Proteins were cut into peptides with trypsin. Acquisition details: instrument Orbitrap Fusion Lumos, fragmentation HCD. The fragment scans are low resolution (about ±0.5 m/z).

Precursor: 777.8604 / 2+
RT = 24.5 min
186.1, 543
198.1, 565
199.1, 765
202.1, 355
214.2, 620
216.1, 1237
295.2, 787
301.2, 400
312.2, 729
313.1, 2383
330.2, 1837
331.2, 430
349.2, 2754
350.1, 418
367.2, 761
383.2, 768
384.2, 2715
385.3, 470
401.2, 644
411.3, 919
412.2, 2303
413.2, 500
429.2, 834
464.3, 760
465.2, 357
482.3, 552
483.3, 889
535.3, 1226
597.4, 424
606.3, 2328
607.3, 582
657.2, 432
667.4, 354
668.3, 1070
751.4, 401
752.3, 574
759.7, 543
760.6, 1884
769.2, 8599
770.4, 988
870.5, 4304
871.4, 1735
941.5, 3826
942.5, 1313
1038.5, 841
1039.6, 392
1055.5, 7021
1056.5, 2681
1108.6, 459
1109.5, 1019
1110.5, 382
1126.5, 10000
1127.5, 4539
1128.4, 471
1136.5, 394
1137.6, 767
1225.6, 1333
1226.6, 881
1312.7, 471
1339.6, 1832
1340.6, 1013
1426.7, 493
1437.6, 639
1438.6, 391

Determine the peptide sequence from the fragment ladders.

The precursor m/z of 777.8604 at charge 2+ translates to a neutral mass of 1553.706 Da.

From a start of water plus a proton (19.018), the y ions read from the C-terminal end:
y? 349.2: +330.2 = residues not identified by this step
y? 464.3: +115.1 = D
y? 535.3: +71.0 = A
y? 606.3: +71.0 = A
y? 870.5: +264.2 = tentatively T + Y, order unknown
y? 941.5: +71.0 = A
y? 1055.5: +114.0 = N
y? 1126.5: +71.0 = A
y? 1225.6: +99.1 = V
y? 1339.6: +114.0 = N
y? 1426.7: +87.1 = S
Taking the last y ion from MH+ leaves 128.0 = K/Q

b ions: N-terminus first, starting mass one proton (1.007):
b2 216.1: +215.1 = tentatively K/Q + S, or N + T, order unknown
b3 330.2: +114.1 = N
b4 429.2: +99.0 = V

Putting the steps together: (K/Q)SNVANA[264.2 Da]AAD[330.2 Da]. This is not a full sequence.

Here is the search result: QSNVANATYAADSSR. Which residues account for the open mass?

The gap of 264.2 is TY, calculated 264.111.
The gap of 330.2 is SSR, calculated 330.165.
The whole peptide comes to 1553.707 Da, against 1553.706 measured.

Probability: 0.99
Assigned peaks: y3 349.2, y4 464.3, y5 535.3, y6 606.3, y8 870.5, y9 941.5, y10 1055.5, y11 1126.5, y12 1225.6, y13 1339.6, y14 1426.7, b2 216.1, b3 330.2, b4 429.2, y7-H2O 751.4, y7-NH3 752.3, y10-NH3 1038.5, y11-H2O 1108.6, y11-NH3 1109.5, b2-H2O 198.1, b2-NH3 199.1, b3-H2O 312.2, b3-NH3 313.1, b4-H2O 411.3, b4-NH3 412.2, b5-H2O 482.3, b5-NH3 483.3, b6-NH3 597.4, b7-H2O 667.4, b7-NH3 668.3, a4 401.2, y3 13C 350.1, b4-NH3 13C 413.2, y6 13C 607.3, y8 13C 871.4, y9 13C 942.5, y10-NH3 13C 1039.6, y10 13C 1056.5, y11-NH3 13C 1110.5, y11 13C 1127.5, y12 13C 1226.6, y13 13C 1340.6